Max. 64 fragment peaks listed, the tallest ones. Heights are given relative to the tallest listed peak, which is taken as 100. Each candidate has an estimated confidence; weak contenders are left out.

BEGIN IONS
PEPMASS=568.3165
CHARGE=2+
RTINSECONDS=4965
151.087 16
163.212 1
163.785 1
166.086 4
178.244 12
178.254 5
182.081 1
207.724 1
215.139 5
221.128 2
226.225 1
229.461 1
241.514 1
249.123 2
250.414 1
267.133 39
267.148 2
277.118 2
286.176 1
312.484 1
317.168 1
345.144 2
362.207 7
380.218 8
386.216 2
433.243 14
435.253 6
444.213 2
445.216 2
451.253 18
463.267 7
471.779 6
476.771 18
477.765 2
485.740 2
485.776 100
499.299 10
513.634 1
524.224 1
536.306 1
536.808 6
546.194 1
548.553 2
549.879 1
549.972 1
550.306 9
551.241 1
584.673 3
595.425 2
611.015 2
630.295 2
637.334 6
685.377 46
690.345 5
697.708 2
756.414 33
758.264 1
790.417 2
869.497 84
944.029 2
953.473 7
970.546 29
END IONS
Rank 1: RTQLWALTF
Probability correct: 99%
Modified residues: none
Formula: C54H82N14O13
Monoisotopic mass: 1134.6186 Da
Mass error: -0.1 ppm
Intensity explained: 77%
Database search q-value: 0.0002
Protein's organism: Homo sapiens
Observed mass: 1134.618 Da
Ions assigned:
166.086  y1
215.139  internal-LT
249.123  y2-H2O
267.133  y2
286.176  internal-ALT
362.207  y3-H2O
380.218  y3
386.216  b3
433.243  y4-H2O
435.253  b7 2+
451.253  y4
476.771  b8-H2O 2+
485.776  b8 2+
499.299  b4
637.334  y5
685.377  b5
756.414  b6
869.497  b7
970.546  b8

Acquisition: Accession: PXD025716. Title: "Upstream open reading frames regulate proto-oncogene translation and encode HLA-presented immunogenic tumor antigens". The specimen is from Homo sapiens. Experimental condition: material: CD34-enriched hematopoietic progenitor cells from mobilized blood; clinical group: benign (no hematological malignancy); extract: HLA class I peptides (W6/32 immunoaffinity); method: nano-LC-MS/MS, Orbitrap Fusion Lumos, CID, positive. Was there a digestion step? No, the peptides were measured without protease treatment. The technique used to fragment the peptides was CID.